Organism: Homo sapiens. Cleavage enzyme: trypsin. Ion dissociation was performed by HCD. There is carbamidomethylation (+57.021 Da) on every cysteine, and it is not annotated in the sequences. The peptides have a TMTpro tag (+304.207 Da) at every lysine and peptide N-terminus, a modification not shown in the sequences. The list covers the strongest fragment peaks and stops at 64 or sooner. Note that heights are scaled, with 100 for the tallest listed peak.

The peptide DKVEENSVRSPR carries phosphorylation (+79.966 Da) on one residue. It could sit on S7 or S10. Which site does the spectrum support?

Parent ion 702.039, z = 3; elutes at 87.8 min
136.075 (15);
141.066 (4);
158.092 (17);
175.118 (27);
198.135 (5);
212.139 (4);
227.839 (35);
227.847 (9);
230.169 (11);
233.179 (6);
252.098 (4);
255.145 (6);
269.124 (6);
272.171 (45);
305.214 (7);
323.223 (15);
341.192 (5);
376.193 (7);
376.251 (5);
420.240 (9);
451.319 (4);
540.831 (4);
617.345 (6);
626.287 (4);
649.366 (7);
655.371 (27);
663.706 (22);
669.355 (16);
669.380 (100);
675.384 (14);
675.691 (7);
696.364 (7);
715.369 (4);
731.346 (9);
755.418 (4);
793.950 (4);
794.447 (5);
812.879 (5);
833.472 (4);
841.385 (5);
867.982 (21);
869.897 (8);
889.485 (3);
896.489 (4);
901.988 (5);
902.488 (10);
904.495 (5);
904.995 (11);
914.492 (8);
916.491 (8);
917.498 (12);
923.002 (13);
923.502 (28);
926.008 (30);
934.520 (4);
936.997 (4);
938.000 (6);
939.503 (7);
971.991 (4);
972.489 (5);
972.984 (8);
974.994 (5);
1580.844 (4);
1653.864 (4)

What is seen for b8²⁺ at 755.418 and b9²⁺ at 833.472 fits S10 and does not fit S7. site: S10 | peptide: DKVEENSVRS(ph)PR.

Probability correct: 0.99
Fragment matches: 158.092 [y1-NH3]; 175.118 [y1]; 255.145 [y2-NH3]; 272.171 [y2]; 305.214 [whole tag]; 341.192 [y3-H3PO4]; 420.240 [b1]; 540.831 [b4²⁺]; 669.380 [precursor-H3PO4³⁺]; 696.364 [precursor-NH3³⁺]; 755.418 [b8²⁺]; 793.950 [y11-H3PO4²⁺]; 794.447 [y11-H3PO4²⁺ iso1]; 833.472 [b9²⁺]; 867.982 [b10-H3PO4²⁺]